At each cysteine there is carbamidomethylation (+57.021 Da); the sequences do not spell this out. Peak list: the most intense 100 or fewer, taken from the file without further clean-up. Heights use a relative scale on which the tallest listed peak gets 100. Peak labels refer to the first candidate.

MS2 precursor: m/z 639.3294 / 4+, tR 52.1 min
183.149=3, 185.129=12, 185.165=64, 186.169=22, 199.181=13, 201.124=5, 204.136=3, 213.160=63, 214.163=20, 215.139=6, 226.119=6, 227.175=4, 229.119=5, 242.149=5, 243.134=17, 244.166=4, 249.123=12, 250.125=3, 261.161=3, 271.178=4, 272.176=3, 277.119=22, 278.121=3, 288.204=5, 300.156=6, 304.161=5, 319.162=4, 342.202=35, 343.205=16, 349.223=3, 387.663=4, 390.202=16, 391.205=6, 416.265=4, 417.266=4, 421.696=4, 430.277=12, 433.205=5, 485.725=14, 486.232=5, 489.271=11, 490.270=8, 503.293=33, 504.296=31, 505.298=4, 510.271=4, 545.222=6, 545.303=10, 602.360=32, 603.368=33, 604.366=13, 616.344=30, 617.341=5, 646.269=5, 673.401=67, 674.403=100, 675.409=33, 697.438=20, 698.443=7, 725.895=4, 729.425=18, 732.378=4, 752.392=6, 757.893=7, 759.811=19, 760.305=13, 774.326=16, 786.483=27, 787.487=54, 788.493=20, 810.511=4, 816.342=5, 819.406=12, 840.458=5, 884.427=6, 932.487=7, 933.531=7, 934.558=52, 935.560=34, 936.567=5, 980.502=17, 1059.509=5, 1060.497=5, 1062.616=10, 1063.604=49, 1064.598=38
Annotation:
| m/z | ion |
|---|---|
| 288.204 | y2 +LR |
| 697.438 | y7 |
| 349.223 | y7^2 |
| 810.511 | y8 +L |
| 545.222 | b9^2 |
| 759.811 | b13^2 |
| 816.342 | b14^2 +L |
| 271.178 | y2-17 |
| 698.443 | y7 isotope |
Interpretation: RDRDNDSDDVESNLLLPAGIALR
Confidence: strong
Alternative assignments: nothing close
Modified residues: none | Calculated mass: 2553.2783 Da | Explained intensity: 5% | Source protein: Myoferlin (Myof, Q69ZN7) | Protein positions: 334-356 | Species: Mus musculus | Observed mass: 2553.288 Da | Order taken from the database: R1-D9, V10-N13, P17-A21, L22-R23

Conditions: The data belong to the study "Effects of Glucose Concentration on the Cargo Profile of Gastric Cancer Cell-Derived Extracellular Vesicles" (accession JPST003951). The sample was taken from Mus musculus. Sample conditions: strain: GAN-KP gastric cancer cells; material: extracellular vesicles from conditioned medium. Proteins were digested with trypsin. Acquisition was done on Q Exactive.